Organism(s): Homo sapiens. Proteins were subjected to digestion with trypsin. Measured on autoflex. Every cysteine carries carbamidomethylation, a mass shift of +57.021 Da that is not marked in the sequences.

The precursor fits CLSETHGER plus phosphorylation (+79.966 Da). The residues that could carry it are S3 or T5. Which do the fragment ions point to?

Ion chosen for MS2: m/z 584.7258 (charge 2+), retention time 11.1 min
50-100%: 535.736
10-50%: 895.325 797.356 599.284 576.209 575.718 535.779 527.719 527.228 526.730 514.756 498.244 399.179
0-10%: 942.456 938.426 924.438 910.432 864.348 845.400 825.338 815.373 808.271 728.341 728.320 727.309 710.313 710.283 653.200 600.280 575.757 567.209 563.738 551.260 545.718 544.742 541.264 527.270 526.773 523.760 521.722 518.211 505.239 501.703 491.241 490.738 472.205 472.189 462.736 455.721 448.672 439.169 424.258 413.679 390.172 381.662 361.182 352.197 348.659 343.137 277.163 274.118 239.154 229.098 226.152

Modification at S3 explains y5 at 599.284 and y6 at 728.341; modification at T5 does not. Modified at S3: CLS[Phospho]ETHGER.

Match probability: 99%
Identified fragments:
m/z 361.182: y3 +GER
m/z 498.244: y4 +H
m/z 599.284: y5 +T
m/z 728.341: y6 +E
m/z 895.325: y7 +S[Phospho]
m/z 274.118: b2 +CL
m/z 808.271: b6
m/z 710.313: y6-H2O
m/z 797.356: y7-H3PO4
m/z 399.179: y7-H3PO4++
m/z 439.169: y7-H2O++
m/z 910.432: y8-H3PO4
m/z 455.721: y8-H3PO4++
m/z 343.137: b3-H3PO4
m/z 472.189: b4-H3PO4
m/z 653.200: b5-H2O
m/z 710.283: b6-H3PO4
m/z 535.736: prec-H3PO4++
m/z 575.718: prec-H2O++
m/z 576.209: prec-NH3++